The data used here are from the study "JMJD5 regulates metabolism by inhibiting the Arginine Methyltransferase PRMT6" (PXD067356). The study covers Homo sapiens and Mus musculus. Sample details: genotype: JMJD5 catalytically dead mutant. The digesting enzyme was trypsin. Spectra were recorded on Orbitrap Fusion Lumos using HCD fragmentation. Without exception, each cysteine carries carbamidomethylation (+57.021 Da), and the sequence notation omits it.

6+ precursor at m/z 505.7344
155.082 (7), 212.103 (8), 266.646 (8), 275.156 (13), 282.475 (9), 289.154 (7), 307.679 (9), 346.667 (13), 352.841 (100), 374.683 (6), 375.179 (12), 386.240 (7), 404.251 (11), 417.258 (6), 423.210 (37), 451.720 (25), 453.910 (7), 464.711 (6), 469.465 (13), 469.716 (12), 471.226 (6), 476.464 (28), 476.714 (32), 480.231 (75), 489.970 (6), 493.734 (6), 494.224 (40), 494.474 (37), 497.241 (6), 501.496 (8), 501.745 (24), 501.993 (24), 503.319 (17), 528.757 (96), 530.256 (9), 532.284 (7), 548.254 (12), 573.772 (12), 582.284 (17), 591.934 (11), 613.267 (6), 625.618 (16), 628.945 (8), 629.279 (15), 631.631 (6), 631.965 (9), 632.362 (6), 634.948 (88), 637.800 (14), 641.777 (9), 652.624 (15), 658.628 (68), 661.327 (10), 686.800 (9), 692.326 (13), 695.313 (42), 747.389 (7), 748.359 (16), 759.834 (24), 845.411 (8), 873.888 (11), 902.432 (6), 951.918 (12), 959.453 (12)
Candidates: {"RPWHDGPGTSEHREMEAPGGPSEDRGGK": "99%"}
Monoisotopic mass: 3028.3594 Da | Precursor error: +1.1 ppm | Explained intensity: 59% | Cleavages seen: 14 of 27 | Protein match: pre-mRNA 3' end processing protein WDR33 (WDR33, Q9C0J8) | Taxon: Homo sapiens | Measured neutral mass: 3028.363 Da | Order taken from the database: R1-H4, P7-E14, R25-K28
Identified fragments: int(GP) at 155.082, int(GPG) at 212.103, y5++ at 266.646, y8+++ at 282.475, b4++ at 289.154, b5++ at 346.667, y11+++ at 352.841, y7++ at 374.683, b6++ at 375.179, y4+ at 417.258, y8++ at 423.210, y9++ at 451.720, y10-H2O++ at 471.226, y10++ at 480.231, b9-H2O++ at 493.734, b9-NH3++ at 494.224, y11++ at 528.757, y5+ at 532.284, b14+++ at 548.254, b15+++ at 591.934, b16+++ at 634.948, b17+++ at 658.628, y6+ at 661.327, b5+ at 692.326, y7+ at 748.359, y8+ at 845.411, y9+ at 902.432, b16++ at 951.918, y10+ at 959.453